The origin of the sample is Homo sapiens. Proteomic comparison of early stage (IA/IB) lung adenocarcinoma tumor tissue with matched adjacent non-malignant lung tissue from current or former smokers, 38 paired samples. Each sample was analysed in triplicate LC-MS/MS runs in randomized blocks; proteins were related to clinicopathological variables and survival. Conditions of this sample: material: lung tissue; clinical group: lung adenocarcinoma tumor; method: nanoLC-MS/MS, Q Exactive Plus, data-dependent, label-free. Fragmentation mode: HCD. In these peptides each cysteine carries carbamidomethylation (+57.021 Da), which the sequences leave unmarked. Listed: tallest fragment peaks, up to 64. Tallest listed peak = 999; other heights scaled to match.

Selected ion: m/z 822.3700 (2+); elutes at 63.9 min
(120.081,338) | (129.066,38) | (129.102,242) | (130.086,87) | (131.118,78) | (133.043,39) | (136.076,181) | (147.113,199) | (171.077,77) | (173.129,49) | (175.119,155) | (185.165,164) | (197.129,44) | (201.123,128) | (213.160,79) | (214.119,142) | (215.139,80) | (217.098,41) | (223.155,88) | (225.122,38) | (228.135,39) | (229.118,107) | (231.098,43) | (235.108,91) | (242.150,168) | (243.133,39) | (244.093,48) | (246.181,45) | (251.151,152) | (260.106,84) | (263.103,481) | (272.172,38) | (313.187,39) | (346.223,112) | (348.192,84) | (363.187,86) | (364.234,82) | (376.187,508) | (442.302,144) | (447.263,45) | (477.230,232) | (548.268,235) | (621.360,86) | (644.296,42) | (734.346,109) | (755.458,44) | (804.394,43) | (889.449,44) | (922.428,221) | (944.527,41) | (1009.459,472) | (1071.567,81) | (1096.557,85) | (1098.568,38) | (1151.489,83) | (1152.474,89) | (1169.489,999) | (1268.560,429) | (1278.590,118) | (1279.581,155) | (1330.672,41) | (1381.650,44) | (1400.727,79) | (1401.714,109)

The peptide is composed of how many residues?
Number of residues: 14.

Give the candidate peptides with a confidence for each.
FDIVCSTSWANTDK (confidence 99%)

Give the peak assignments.
y10 1169.489
b3 376.187
b2 263.103
y9 1009.459
y11 1268.560
immonium F 120.081
y1-H2O 129.102
y5 548.268
y4 477.230
y8 922.428
y1 147.113
internal-IV-CO 185.165
internal-DI-CO 201.123
y6 734.346
internal-DI 229.118
a2 235.108
y1-NH3 130.086
y3 363.187
internal-VC 260.106
a3 348.192
y10-H2O 1151.489
internal-IV 213.160
y12 1381.650
immonium C(cam) 133.043

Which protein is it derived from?
Collagen alpha-1(XIV) chain (COL14A1, Q05707), residues 1418 to 1431.

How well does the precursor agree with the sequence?
The m/z should be 822.3721 in theory, so the error is -2.6 ppm.

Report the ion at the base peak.
The ion y10 gives the peak at m/z 1169.489; it corresponds to the last 10 residues (CSTSWANTDK), charge 1+.

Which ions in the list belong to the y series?
y1, y3, y4, y5, y6, y8, y9, y10, y11 and y12.